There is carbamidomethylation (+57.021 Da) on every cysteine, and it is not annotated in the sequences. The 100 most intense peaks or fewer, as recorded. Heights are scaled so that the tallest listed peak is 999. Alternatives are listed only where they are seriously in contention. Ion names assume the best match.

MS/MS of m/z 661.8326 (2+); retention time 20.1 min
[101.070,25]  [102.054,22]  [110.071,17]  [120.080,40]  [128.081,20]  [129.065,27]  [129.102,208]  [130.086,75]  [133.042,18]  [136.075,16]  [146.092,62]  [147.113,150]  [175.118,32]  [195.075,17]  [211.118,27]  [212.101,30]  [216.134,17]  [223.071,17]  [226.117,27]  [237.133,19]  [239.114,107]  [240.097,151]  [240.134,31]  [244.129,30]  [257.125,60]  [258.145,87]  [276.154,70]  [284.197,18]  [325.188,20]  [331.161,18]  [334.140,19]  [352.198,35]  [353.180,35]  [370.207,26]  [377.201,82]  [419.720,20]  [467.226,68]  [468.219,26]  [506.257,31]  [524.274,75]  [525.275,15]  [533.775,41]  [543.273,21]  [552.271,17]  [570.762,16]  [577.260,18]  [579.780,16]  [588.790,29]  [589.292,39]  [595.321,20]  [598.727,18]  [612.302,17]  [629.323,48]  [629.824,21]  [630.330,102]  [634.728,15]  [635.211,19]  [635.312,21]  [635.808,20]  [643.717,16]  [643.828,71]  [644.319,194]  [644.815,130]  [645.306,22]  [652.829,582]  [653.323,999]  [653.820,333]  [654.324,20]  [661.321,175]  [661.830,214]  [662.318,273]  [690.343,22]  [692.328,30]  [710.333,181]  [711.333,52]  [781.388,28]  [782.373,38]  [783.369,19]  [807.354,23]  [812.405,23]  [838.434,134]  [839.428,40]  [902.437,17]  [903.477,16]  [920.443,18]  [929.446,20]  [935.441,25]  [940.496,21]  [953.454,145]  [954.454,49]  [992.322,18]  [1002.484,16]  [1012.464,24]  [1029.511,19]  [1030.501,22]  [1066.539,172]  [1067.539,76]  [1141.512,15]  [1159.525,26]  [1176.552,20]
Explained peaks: 147.113 y1 +K, 276.154 y2 +E, 377.201 y3 +T, 524.274 y4 +F, 653.323 y5 +E, 710.333 y6 +G, 838.434 y7 +K, 419.720 y7 2+, 953.454 y8 +D, 1066.539 y9 +L, 533.775 y9 2+, 257.125 b2 +QQ, 370.207 b3 +L, 1176.552 b10, 588.790 b10 2+, 129.102 y1-H2O, 130.086 y1-NH3, 258.145 y2-H2O, 506.257 y4-H2O, 635.312 y5-H2O, 692.328 y6-H2O, 935.441 y8-H2O, 468.219 y8-H2O 2+, 589.292 y10-NH3 2+, 239.114 b2-H2O, 240.097 b2-NH3, 352.198 b3-H2O, 353.180 b3-NH3, 467.226 b4-H2O, 595.321 b5-H2O, 781.388 b7-H2O, 782.373 b7-NH3, 929.446 b8-NH3, 1029.511 b9-H2O, 1030.501 b9-NH3, 1159.525 b10-NH3, 579.780 b10-H2O 2+, 101.070 a1, 652.829 precursor-H2O 2+, 661.830 precursor 2+, 216.134 internal-DK-CO, 244.129 internal-DK, 334.140 internal-GEF, 102.054 imm. E, 120.080 imm. F, 525.275 y4 13C, 654.324 y5 13C, 711.333 y6 13C, 783.369 b7-NH3 13C, 954.454 y8 13C, 1067.539 y9 13C
Rank 1: QQLDKGEFTEK
Chance of being right: 0.99
Formula: C57H91N15O21
Calculated mass: 1321.6514 Da
Precursor mass error: -0.6 ppm
Share of listed intensity explained: 67%
Observed mass: 1321.651 Da

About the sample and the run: Experimental condition: run type: standard. These are HCD spectra. Material: synthetic peptides.